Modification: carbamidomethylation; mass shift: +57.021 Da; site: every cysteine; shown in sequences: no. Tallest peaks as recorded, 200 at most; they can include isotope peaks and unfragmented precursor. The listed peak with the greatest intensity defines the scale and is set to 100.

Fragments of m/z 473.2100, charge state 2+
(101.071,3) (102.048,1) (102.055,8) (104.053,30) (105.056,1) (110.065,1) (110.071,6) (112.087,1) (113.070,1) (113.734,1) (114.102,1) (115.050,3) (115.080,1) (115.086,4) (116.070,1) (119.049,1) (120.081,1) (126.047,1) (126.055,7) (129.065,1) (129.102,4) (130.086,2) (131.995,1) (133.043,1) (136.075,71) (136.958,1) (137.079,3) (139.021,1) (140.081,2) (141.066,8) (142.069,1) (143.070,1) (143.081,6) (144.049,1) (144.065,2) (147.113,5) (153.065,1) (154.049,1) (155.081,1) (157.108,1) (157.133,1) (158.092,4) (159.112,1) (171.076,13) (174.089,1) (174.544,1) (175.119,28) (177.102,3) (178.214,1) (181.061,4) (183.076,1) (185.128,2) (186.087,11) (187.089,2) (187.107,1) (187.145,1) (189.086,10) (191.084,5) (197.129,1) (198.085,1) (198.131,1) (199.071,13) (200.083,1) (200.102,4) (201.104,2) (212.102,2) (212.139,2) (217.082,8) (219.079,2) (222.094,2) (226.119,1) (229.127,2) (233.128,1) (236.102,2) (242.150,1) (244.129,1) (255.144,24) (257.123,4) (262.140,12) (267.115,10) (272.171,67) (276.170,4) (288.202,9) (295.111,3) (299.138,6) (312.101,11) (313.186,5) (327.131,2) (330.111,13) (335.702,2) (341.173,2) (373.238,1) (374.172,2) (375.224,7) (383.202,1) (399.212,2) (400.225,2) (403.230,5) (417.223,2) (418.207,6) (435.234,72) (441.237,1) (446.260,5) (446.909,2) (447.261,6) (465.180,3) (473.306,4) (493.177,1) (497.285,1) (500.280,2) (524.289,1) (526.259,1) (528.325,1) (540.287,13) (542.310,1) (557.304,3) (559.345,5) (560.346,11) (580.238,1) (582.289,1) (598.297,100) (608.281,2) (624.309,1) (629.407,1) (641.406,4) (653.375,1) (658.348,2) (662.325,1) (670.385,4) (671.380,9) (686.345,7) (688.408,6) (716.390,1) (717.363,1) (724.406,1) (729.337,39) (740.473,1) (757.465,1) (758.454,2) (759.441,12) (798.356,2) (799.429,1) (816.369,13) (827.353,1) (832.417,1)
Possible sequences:
  ESMYYPR, almost certain
PTMs: none
Error: -0.8 ppm
Matched intensity: 62%
Bond coverage: 6 of 6
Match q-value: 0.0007
Order not fixed by the main ion series: none
Annotated peaks:
* 175.119 = y1
* 272.171 = y2
* 435.234 = y3
* 598.297 = y4
* 729.337 = y5
* 816.369 = y6
* 217.082 = b2
* 157.108 = y1-18
* 158.092 = y1-17
* 255.144 = y2-17
* 417.223 = y3-18
* 418.207 = y3-17
* 798.356 = y6-18
* 199.071 = b2-18
* 330.111 = b3-18
* 493.177 = b4-18
* 102.055 = a1
* 189.086 = a2
* 191.084 = internal SM-28
* 219.079 = internal SM
* 267.115 = internal MY-28
* 295.111 = internal MY
* 299.138 = internal YY-28
* 327.131 = internal YY
* 104.053 = imm. M
* 112.087 = imm. R-17
* 136.075 = imm. Y
* 105.056 = imm. M 13C
* 137.079 = imm. Y 13C

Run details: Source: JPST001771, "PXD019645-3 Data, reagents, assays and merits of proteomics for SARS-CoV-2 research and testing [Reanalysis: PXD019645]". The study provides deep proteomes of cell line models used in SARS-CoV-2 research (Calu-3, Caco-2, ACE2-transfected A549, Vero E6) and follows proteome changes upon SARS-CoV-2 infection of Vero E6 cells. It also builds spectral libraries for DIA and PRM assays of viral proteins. Experimental condition: material: cells. enzyme=trypsin. Analysis was carried out on Orbitrap Fusion Lumos.